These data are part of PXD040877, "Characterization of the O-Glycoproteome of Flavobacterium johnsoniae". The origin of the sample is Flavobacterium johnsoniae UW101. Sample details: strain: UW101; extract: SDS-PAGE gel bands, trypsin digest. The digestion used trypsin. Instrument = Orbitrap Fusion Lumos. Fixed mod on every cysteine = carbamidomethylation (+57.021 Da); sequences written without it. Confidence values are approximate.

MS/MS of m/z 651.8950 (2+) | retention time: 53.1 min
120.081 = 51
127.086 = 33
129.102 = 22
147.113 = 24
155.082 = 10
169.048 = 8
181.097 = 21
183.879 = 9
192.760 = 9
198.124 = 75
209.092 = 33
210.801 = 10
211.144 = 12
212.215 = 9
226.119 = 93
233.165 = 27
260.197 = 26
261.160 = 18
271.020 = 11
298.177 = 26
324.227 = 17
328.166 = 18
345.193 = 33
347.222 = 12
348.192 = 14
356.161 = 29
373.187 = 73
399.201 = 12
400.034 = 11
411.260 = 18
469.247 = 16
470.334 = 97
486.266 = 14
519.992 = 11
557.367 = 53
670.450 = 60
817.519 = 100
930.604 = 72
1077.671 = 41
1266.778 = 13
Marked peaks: 147.113 [y1 +K], 260.197 [y2 +I], 470.334 [y4 +PI], 557.367 [y5 +S], 670.450 [y6 +L], 817.519 [y7 +F], 930.604 [y8 +L], 1077.671 [y9 +F], 155.082 [b1 +(+26)-Q], 226.119 [b2 +A], 373.187 [b3 +F], 129.102 [y1-H2O], 209.092 [b2-NH3], 356.161 [b3-NH3], 469.247 [b4-NH3], 127.086 [a1], 198.124 [a2], 345.193 [a3], 211.144 [internal PI], 233.165 [internal FL-CO], 261.160 [internal FL], 298.177 [internal LSP], 324.227 [internal PII], 348.192 [internal FLS], 411.260 [internal LSPI], 120.081 [immonium F]
Candidate sequences:
1. (+26)-QAFLFLSPIIK	good, 85%
PTMs: an acetaldehyde adduct on the N-terminus
Precursor error: +0.5 ppm
Intensity explained: 86%
Observed mass: 1301.775 Da